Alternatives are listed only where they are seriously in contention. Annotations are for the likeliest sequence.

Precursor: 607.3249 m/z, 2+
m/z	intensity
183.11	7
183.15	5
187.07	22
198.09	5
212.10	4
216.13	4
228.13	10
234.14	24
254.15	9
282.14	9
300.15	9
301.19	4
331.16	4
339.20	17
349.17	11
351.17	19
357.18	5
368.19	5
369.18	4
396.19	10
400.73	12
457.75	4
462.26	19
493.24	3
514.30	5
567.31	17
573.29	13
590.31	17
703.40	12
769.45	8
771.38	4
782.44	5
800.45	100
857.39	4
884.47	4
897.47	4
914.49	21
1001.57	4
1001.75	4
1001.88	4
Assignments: 234.14 -> y2+ | 349.17 -> y3+ | 462.26 -> y4+ | 590.31 -> y5+ | 703.40 -> y6+ | 800.45 -> y7+ | 400.73 -> y7++ | 914.49 -> y8+ | 457.75 -> y8++ | 187.07 -> b2+ | 300.15 -> b3+ | 216.13 -> y2-H2O+ | 331.16 -> y3-H2O+ | 573.29 -> y5-NH3+ | 782.44 -> y7-H2O+ | 897.47 -> y8-NH3+ | 282.14 -> b3-H2O+ | 396.19 -> b4-H2O+ | 493.24 -> b5-H2O+ | 212.10 -> int NP | 228.13 -> int LN | 339.20 -> int PLQ | 357.18 -> int QLD | 567.31 -> int PLQLD
Top candidate: EGLNPLQLDSK
Estimated probability: 99%
Molecular formula: C52H88N14O19; Precursor mass error: +0.2 ppm; Bonds covered: 8 of 10; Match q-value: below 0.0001; Protein: Pyruvate flavodoxin/ferrodoxin oxidoreductase (nifJ, Q8KC02); Location: 1118-1128; Species: Chlorobaculum tepidum; Observed mass: 1212.635 Da; Order not fixed by the main ion series: E1-G2, S10-K11

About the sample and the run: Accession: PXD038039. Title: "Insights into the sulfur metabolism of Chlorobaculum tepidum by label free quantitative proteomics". Source species: Chlorobaculum tepidum TLS. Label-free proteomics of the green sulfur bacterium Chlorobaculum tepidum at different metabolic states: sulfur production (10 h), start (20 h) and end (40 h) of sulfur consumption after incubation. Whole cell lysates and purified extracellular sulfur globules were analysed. Sample conditions: material: whole cell lysate; time: 40 hours post incubation. The digestion used trypsin. Fragmentation by HCD.